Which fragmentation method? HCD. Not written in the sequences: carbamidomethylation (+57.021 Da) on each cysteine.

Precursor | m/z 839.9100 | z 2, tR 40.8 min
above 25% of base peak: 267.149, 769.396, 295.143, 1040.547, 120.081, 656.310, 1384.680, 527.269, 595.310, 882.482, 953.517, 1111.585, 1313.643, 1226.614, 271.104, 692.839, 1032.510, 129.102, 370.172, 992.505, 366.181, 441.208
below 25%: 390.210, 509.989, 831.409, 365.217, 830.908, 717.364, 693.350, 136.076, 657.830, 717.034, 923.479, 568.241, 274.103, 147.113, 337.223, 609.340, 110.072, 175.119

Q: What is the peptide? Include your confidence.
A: FFASDASAIIEHTNR - 99%

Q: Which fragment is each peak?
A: a(2) = 267.149 | y(6) = 769.396 | b(2) = 295.143 | y(9) = 1040.547 | imm F = 120.081 | y(5) = 656.310 | y(13) = 1384.680 | y(4) = 527.269 | y(7) = 882.482 | y(8) = 953.517 | y(10) = 1111.585 | y(12) = 1313.643 | y(11) = 1226.614 | y(13)^2 = 692.839 | b(3) = 366.181 | y(3) = 390.210 | parent-18^2 isotope = 831.409 | parent-18^2 = 830.908 | b(5) = 568.241 | ASD internal = 274.103 | imm H = 110.072 | y(1) = 175.119

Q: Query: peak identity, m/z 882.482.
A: The identity of the m/z 882.482 peak is y(7): the last 7 residues (IIEHTNR), charge 1+.